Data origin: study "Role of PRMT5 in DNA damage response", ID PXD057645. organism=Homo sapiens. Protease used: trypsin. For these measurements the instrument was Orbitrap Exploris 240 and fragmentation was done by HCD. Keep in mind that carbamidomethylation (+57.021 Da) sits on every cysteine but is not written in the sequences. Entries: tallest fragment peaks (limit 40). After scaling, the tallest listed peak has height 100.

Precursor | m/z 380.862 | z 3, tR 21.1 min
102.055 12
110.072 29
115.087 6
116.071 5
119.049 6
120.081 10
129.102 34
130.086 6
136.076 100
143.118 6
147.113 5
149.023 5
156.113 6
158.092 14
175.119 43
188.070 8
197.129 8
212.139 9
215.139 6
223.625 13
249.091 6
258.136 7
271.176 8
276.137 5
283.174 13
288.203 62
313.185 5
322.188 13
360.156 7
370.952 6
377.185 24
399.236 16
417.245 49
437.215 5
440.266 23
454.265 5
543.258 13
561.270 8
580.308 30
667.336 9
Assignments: 175.12 y1 +R; 288.20 y2 +I; 417.25 y3 +E; 580.31 y4 +Y; 667.34 y5 +S; 276.14 b2 +KM[+15.9949]; 377.19 b3 +T; 561.27 b5 +PS; 158.09 y1-17; 271.18 y2-17; 399.24 y3-18; 212.14 b2-64; 313.19 b3-64; 360.16 b3-17; 543.26 b5-18; 249.09 int M[+15.9949]T; 102.06 imm E; 136.08 imm Y
Candidate sequences:
1. KM[+15.9949]TPSYEIR (prob. 99%)
Formula: C49H81N13O16S
Theoretical neutral mass: 1139.5645 Da
Share of listed intensity explained: 65%
Backbone bonds with an ion: 7 of 8
Observed mass: 1139.564 Da